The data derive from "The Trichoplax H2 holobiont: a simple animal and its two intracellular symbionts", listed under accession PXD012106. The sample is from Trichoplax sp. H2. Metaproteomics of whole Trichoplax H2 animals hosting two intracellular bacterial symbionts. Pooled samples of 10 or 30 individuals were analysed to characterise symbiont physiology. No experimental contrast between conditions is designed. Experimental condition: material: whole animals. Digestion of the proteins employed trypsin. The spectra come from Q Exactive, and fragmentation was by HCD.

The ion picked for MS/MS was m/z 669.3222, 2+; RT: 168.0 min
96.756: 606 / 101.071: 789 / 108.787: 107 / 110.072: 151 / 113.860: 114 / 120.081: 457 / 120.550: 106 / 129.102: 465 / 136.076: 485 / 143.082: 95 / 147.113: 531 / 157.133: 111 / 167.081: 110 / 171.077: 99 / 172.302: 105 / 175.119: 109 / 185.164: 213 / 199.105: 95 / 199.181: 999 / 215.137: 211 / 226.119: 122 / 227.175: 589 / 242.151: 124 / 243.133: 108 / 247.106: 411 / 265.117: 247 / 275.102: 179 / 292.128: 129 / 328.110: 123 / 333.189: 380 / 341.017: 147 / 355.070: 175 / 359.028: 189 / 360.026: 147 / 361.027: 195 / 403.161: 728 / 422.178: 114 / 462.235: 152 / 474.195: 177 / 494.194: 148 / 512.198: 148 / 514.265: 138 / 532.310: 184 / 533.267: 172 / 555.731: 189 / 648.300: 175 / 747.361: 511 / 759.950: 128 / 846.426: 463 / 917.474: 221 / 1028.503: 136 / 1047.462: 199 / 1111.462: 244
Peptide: EYQAVVDAEWK
ID confidence: confident, 99%
PTMs: none; Explained intensity: 44%; Backbone bonds with an ion: 8 of 10; From protein: T-complex protein 1 subunit eta (TRIADDRAFT_51102, B3SBX6); Residues: 266-276; Precursor neutral mass: 1336.630 Da
Fragment assignments:
96.756: 606 none / 101.071: 789 imm. Q / 108.787: 107 none / 110.072: 151 none / 113.860: 114 none / 120.081: 457 none / 120.550: 106 none / 129.102: 465 y1-H2O / 136.076: 485 imm. Y / 143.082: 95 none / 147.113: 531 y1 / 157.133: 111 none / 167.081: 110 none / 171.077: 99 none / 172.302: 105 none / 175.119: 109 none / 185.164: 213 none / 199.105: 95 none / 199.181: 999 none / 215.137: 211 none / 226.119: 122 none / 227.175: 589 none / 242.151: 124 none / 243.133: 108 none / 247.106: 411 none / 265.117: 247 a2 / 275.102: 179 b2-H2O / 292.128: 129 none / 328.110: 123 none / 333.189: 380 y2 / 341.017: 147 none / 355.070: 175 none / 359.028: 189 none / 360.026: 147 none / 361.027: 195 none / 403.161: 728 b3-H2O / 422.178: 114 none / 462.235: 152 y3 / 474.195: 177 b4-H2O / 494.194: 148 none / 512.198: 148 none / 514.265: 138 y9-H2O 2+ / 532.310: 184 none / 533.267: 172 y4 / 555.731: 189 none / 648.300: 175 y5 / 747.361: 511 y6 / 759.950: 128 none / 846.426: 463 y7 / 917.474: 221 y8 / 1028.503: 136 y9-NH3 / 1047.462: 199 none / 1111.462: 244 none